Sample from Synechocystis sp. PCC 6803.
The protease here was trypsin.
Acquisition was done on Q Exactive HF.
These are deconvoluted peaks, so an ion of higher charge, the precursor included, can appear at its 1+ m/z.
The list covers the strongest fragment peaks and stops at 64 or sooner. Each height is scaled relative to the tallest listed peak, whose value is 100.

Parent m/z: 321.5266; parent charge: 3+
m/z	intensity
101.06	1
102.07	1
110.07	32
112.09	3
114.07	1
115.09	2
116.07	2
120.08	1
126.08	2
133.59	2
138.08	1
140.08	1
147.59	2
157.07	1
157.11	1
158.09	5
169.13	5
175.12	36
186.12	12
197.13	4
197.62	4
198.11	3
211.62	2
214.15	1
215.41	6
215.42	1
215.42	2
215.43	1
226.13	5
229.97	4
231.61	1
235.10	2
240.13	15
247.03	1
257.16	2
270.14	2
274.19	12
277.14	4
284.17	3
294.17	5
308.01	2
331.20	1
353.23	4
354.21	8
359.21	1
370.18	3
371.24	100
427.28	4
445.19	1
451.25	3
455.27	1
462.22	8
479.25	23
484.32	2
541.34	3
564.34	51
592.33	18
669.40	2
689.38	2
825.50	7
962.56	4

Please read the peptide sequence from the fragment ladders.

With a charge of 3+, the precursor at m/z 321.5266 amounts to 961.558 Da as a neutral molecule.

y ions, from the C-terminus, starting at water plus a proton (19.018):
y1 175.12: +156.10 = R
y2 274.19: +99.07 = V
y3 371.24: +97.05 = P
y4 484.32: +113.08 = L/I
y5 541.34: +57.02 = G
y6 669.40: +128.06 = Q
y7 825.50: +156.10 = R
Gap between the last y ion and the whole peptide (MH+): 137.07 = H

Reading the b ions from the N-terminus, with a proton (1.007) as the start:
b2 294.17: +293.16 = a gap that fits H + R (order open)
b4 479.25: +185.08 = a gap that fits A + N, or G + Q (order open)
b5 592.33: +113.08 = L/I
b6 689.38: +97.05 = P
From the last b ion to the whole peptide (MH+ - H2O): 255.17 = a gap that fits R + V (order open)

Calculated mass 961.557 Da; matched peptide HRQGLPVR. Telling L from I takes more than these masses.

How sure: 0.99
Peak annotations: 110.07 is H immonium; 112.09 is R-NH3 immonium; 147.59 is b2^2; 157.11 is y1-H2O; 158.09 is y1-NH3; 169.13 is internal PV-CO; 175.12 is y1; 186.12 is y3^2; 197.13 is internal PV; 211.62 is b3^2; 231.61 is b4-NH3^2; 240.13 is b4^2; 257.16 is y2-NH3; 274.19 is y2; 277.14 is b2-NH3; 294.17 is b2; 353.23 is y3-H2O; 354.21 is y3-NH3; 371.24 is y3; 451.25 is a4; 455.27 is internal RQGL; 462.22 is b4-NH3; 479.25 is b4; 484.32 is y4; 541.34 is y5; 564.34 is a5; 592.33 is b5; 669.40 is y6; 689.38 is b6; 825.50 is y7; 962.56 is prec